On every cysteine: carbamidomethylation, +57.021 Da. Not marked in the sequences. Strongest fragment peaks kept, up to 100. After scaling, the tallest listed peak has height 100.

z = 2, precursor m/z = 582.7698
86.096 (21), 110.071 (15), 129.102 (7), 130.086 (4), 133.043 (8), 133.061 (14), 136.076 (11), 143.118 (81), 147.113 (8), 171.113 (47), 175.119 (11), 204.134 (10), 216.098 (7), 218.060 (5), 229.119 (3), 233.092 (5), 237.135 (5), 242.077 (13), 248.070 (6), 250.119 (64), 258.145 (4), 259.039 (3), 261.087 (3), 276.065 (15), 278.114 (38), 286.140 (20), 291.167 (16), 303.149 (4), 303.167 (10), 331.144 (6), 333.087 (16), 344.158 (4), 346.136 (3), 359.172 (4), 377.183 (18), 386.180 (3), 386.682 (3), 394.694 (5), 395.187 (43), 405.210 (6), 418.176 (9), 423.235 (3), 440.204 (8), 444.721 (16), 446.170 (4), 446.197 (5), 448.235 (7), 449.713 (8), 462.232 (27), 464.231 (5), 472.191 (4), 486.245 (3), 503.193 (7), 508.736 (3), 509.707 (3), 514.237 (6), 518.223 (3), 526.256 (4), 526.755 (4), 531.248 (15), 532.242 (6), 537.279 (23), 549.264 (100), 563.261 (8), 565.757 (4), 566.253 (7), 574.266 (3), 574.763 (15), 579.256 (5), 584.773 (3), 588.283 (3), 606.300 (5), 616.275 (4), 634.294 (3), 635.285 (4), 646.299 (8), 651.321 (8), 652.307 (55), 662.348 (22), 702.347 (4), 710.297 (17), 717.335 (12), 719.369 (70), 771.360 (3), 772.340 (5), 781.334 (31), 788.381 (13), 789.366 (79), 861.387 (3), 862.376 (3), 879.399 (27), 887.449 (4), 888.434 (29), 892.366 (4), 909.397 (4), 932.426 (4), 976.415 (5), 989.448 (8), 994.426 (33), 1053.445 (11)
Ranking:
  GLDCGISGNSGK (0.99)
Mods: only the fixed ones
Formula: C45H77N15O19S
Precursor error: +0.8 ppm
Backbone bonds with an ion: 10 of 11
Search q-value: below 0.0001
Precursor neutral mass: 1163.525 Da
Order not shown by the fragments: G1-L2
Ion assignments:
* 86.096 = L/I immonium
* 129.102 = y1-H2O
* 130.086 = y1-NH3
* 133.043 = C(cam) immonium
* 143.118 = a2
* 147.113 = y1
* 171.113 = b2
* 204.134 = y2
* 218.060 = internal CG
* 229.119 = internal LD
* 248.070 = internal DC-CO
* 258.145 = a3
* 276.065 = internal DC
* 286.140 = b3
* 291.167 = y3
* 331.144 = internal CGI
* 333.087 = internal DCG
* 346.136 = internal SGNS
* 405.210 = y4
* 418.176 = a4
* 440.204 = y9++
* 446.170 = b4
* 462.232 = y5
* 503.193 = b5
* 531.248 = y6-H2O
* 532.242 = y6-NH3
* 549.264 = y6
* 588.283 = a6
* 616.275 = b6
* 662.348 = y7
* 702.347 = y8-NH3
* 719.369 = y8
* 861.387 = y9-H2O
* 862.376 = y9-NH3
* 879.399 = y9
* 976.415 = y10-H2O
* 994.426 = y10
Another precursor seems to contribute: NYVHDNTFR, charge 2, m/z 583.27; its peaks: y1 175.119, b2 278.114, b3 377.183, y3 423.235, y4 537.279, y5 652.307, y6 789.366, y7 888.434

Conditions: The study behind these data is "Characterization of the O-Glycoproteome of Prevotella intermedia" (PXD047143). Organism(s): Prevotella intermedia ATCC 25611 = DSM 20706. Sample details: strain: ATCC 25611. Proteins were subjected to digestion with trypsin. Spectra from Orbitrap Fusion Lumos.